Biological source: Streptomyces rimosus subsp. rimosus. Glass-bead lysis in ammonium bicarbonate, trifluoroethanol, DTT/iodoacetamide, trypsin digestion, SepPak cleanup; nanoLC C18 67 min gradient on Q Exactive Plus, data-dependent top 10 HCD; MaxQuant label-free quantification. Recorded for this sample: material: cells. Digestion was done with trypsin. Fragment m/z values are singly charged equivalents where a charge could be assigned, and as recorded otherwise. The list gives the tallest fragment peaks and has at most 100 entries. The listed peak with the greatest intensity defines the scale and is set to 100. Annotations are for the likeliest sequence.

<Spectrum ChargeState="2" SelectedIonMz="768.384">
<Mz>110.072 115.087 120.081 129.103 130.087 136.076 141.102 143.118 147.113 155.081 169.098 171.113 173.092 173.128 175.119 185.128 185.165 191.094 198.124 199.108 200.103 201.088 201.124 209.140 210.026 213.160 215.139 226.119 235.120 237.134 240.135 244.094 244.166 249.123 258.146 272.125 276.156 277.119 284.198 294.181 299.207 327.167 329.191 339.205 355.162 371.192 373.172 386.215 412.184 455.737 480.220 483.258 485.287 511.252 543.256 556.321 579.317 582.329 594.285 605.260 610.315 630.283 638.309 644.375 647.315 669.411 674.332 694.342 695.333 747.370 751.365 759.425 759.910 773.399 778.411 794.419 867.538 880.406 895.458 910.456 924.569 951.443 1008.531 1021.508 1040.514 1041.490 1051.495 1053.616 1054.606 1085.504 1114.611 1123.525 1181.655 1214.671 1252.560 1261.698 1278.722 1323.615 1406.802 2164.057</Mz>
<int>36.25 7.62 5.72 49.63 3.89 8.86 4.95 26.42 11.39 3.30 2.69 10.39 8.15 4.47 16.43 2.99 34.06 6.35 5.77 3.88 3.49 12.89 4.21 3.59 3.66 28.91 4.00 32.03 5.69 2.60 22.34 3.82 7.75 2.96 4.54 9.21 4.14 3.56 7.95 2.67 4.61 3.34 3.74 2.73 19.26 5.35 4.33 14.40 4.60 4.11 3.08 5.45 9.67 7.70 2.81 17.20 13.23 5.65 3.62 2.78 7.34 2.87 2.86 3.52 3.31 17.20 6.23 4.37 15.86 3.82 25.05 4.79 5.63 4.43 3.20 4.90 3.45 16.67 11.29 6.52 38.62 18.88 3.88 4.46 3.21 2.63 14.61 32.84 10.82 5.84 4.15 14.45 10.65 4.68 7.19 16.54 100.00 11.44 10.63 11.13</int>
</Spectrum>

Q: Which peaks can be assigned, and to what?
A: 120.08 (Imm-F) | 129.10 (y1-H2O) | 130.09 (y1-NH3) | 147.11 (y1) | 185.17 (a2) | 213.16 (b2) | 258.15 (y2-H2O) | 272.13 (int AEA) | 276.16 (y2) | 284.20 (b3) | 371.19 (int VAEA) | 373.17 (int AEAT) | 579.32 (y5) | 694.34 (y6) | 751.37 (y7) | 880.41 (y8) | 951.44 (y9) | 1123.53 (y11) | 1323.62 (y13)

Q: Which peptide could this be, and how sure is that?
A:
#1 IVAEATAEGN(deam)GFVEK - 99%

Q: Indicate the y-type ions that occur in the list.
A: y1, y2, y5, y6, y7, y8, y9, y11 and y13.